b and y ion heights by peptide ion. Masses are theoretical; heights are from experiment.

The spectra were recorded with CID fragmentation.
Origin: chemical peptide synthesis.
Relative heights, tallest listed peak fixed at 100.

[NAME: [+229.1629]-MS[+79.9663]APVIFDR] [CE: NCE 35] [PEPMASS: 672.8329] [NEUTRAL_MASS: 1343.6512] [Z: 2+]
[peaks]
1. {290.146, 3%} = y2
2. {361.211, 14%} = b1
3. {437.214, 13%} = y3
4. {528.209, 22%} = b2
5. {550.298, 12%} = y4
6. {599.246, 10%} = b3
7. {649.367, 7%} = y5
8. {696.299, 1%} = b4
9. {746.420, 40%} = y6
10. {795.367, 10%} = b5
11. {817.457, 100%} = y7
12. {908.451, 19%} = b6
13. {984.455, 3%} = y8
14. {1055.520, 8%} = b7
15. {1170.547, 32%} = b8

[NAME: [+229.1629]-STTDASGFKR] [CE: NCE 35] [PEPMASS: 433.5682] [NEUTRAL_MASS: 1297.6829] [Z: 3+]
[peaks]
1. {175.119, 24%} = y1
2. {225.645, 5%} = y3++
3. {254.156, 19%} = y4++
4. {297.672, 42%} = y5++
5. {303.214, 11%} = y2
6. {317.202, 6%} = b1
7. {333.190, 100%} = y6++
8. {390.704, 20%} = y7++
9. {418.250, 44%} = b2
10. {441.227, 1%} = y8++
11. {450.282, 13%} = y3
12. {507.304, 55%} = y4
13. {519.298, 17%} = b3
14. {562.793, 12%} = b9++
15. {594.336, 42%} = y5
16. {634.325, 98%} = b4
17. {665.373, 13%} = y6
18. {705.362, 22%} = b5
19. {780.400, 4%} = y7
20. {792.394, 2%} = b6
21. {849.415, 2%} = b7
22. {996.484, 2%} = b8

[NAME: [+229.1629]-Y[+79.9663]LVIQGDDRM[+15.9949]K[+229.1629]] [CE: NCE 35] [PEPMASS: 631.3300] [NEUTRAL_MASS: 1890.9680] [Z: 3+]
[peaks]
1. {340.210, 33%} = y3++
2. {376.276, 11%} = y1
3. {397.723, 100%} = y4++
4. {455.237, 1%} = y5++
5. {473.200, 5%} = b1
6. {483.747, 13%} = y6++
7. {523.311, 6%} = y2
8. {547.777, 14%} = y7++
9. {586.284, 9%} = b2
10. {604.319, 94%} = y8++
11. {653.853, 3%} = y9++
12. {679.412, 1%} = y3
13. {685.352, 35%} = b3
14. {710.395, 4%} = y10++
15. {758.857, 4%} = b10++
16. {798.436, 32%} = b4
17. {926.495, 16%} = b5
18. {983.516, 3%} = b6
19. {1098.543, 72%} = b7
20. {1213.570, 18%} = b8

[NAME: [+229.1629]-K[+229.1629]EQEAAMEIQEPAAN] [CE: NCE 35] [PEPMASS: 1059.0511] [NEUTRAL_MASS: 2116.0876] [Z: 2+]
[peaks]
1. {372.188, 5%} = y4
2. {587.428, 1%} = b1
3. {623.847, 3%} = b7++
4. {629.289, 1%} = y6
5. {688.368, 14%} = b8++
6. {716.471, 2%} = b2
7. {744.910, 11%} = b9++
8. {808.940, 26%} = b10++
9. {844.529, 1%} = b3
10. {873.461, 100%} = b11++
11. {921.987, 5%} = b12++
12. {957.506, 24%} = b13++
13. {973.572, 4%} = b4
14. {993.024, 34%} = b14++
15. {1002.456, 1%} = y9
16. {1044.609, 2%} = b5
17. {1115.646, 5%} = b6
18. {1246.687, 6%} = b7
19. {1375.729, 10%} = b8
20. {1488.813, 13%} = b9
21. {1616.872, 7%} = b10
22. {1745.914, 18%} = b11